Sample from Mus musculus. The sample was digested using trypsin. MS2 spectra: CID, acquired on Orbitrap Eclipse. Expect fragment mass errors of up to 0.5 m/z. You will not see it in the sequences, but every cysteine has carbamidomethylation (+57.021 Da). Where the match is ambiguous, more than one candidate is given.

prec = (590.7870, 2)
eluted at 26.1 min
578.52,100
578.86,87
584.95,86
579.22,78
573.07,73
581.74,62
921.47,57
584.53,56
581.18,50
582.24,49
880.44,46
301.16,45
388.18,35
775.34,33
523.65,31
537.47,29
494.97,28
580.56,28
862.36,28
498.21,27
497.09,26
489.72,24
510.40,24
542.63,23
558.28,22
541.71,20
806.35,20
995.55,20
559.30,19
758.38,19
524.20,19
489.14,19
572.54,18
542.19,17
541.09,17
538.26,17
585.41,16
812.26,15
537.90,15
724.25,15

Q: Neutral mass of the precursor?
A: First m/z − 1.00728, then × 2: 1179.559 Da.

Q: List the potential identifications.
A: CVYASEGLPGK - 0.99

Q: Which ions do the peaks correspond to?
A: 301.16 [y3], 581.18 [b5], 581.74 [precursor-H2O++], 758.38 [y8], 862.36 [b8-H2O], 880.44 [b8], 921.47 [y9]

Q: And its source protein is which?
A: Potassium voltage-gated channel subfamily B member 1 (Kcnb1, Q03717), residues 812 to 822.